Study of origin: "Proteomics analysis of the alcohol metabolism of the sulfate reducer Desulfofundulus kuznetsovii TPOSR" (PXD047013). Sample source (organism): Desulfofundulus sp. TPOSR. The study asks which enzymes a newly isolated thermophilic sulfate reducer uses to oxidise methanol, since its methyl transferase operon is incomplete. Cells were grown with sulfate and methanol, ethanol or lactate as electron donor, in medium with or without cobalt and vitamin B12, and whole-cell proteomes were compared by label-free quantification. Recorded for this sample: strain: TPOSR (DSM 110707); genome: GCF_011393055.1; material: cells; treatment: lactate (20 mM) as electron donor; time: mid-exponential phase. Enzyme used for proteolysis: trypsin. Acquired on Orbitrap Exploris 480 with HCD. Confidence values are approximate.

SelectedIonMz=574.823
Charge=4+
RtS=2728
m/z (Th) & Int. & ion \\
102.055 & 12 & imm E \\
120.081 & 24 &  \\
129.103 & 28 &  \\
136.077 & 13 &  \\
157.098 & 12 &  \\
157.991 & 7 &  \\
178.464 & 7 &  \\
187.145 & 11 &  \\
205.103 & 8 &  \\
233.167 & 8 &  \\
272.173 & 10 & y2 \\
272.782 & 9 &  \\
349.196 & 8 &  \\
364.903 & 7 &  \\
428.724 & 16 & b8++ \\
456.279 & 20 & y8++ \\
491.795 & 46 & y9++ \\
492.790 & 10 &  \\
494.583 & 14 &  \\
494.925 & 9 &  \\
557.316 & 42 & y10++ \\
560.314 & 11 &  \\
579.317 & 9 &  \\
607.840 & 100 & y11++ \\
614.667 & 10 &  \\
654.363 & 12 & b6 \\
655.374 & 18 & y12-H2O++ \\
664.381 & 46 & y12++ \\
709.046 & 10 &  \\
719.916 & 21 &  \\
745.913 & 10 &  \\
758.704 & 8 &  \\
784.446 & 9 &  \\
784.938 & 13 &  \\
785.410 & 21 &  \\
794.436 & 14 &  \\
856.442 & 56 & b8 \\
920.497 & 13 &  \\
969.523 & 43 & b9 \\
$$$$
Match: ATLRPDMAILTMAGLLEARPR
Match confidence: 90%
Chemical formula: C99H174N30O28S2; Explained intensity: 57%; Cleavages seen: 8 of 20; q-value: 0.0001; Protein: CBS domain-containing protein (SAMN02745219_00019, A0A1M6A5Q1); Measured neutral mass: 2295.263 Da; Order not shown by the fragments: A1-D6, M7-A8, G14-R19, P20-R21